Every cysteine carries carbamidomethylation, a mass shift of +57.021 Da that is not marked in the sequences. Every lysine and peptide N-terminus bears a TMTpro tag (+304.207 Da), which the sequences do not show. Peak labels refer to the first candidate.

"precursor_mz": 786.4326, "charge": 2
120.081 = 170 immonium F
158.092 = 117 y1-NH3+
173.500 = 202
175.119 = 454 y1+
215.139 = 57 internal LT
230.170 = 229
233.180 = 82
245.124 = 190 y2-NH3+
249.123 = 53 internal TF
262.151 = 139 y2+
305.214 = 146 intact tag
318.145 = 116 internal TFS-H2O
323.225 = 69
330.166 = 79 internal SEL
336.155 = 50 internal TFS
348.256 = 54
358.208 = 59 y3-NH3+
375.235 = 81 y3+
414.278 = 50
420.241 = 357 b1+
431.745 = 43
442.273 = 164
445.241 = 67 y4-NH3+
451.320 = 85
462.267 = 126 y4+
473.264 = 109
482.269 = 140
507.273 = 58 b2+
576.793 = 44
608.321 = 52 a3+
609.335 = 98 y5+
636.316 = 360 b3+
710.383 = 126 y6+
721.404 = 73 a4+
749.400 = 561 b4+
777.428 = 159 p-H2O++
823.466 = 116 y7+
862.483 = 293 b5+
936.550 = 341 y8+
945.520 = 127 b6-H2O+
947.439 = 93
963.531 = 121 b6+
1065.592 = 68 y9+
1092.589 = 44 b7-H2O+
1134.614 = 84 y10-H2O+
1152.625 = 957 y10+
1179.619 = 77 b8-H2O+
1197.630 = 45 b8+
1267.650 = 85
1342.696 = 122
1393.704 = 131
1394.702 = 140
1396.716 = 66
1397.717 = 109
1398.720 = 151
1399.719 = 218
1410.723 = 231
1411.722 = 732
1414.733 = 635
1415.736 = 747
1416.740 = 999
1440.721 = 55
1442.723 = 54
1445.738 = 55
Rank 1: DSELLTFSLSR
Match confidence: near certain
Modifications: only the fixed ones; Monoisotopic mass: 1570.8527 Da; Error: -1.3 ppm; Share of listed intensity explained: 51%; From protein: Sodium/potassium-transporting ATPase subunit beta-1-interacting protein (Nkain4, A0ABK0LQK9); Position in protein: 112-122; Measured neutral mass: 1570.851 Da; Order not shown by the fragments: none

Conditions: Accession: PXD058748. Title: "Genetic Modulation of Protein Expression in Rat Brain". The sample analysed here came from Rattus norvegicus. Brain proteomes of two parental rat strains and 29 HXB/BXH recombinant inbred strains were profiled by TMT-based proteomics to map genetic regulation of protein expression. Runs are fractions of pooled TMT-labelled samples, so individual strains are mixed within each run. Recorded for this sample: material: whole brain. The protein sample was treated with trypsin for digestion. Fragment spectra were generated by HCD and measured on Orbitrap Fusion.